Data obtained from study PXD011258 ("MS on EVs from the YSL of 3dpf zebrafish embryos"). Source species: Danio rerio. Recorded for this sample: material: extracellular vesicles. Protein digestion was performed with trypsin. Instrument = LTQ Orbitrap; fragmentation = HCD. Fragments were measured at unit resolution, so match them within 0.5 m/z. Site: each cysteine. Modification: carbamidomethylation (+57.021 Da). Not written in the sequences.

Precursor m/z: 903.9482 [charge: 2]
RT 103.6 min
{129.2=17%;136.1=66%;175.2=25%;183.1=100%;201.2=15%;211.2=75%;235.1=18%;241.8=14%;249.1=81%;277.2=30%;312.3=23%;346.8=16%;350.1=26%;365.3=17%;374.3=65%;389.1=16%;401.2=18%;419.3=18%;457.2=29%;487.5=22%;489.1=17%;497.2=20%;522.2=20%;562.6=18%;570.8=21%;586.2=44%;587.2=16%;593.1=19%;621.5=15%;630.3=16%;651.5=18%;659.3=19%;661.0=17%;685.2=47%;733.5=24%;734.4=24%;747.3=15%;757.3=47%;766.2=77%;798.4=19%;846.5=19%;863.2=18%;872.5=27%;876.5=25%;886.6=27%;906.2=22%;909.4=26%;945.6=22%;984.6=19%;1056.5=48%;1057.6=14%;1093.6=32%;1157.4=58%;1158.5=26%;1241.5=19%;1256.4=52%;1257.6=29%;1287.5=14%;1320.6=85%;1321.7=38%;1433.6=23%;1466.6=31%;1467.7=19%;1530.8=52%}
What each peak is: 129.2 is y1-H2O, 249.1 is a2, 277.2 is b2, 374.3 is b3, 457.2 is y3, 586.2 is y4, 587.2 is y4 isotope, 661.0 is y10++, 685.2 is y5, 733.5 is b6-H2O, 766.2 is y12++, 798.4 is y6, 909.4 is y7-H2O, 1056.5 is y8, 1057.6 is y8 isotope, 1157.4 is y9, 1158.5 is y9 isotope, 1320.6 is y10, 1321.7 is y10 isotope, 1433.6 is y11, 1530.8 is y12
Hits:
#1 YLPIYTEEIVEM(ox)YK (secure, 99%)
Modified residues: oxidation on M12
Calculated mass: 1805.8797 Da
Intensity explained: 43%
Bond coverage: 9 of 13
From protein: Myosin-9a isoform X1 (myh9a, A0A8M2BD16)
Taxon: Danio rerio
Measured neutral mass: 1805.882 Da
Residues whose order the peaks leave open: Y1-L2, M12-K14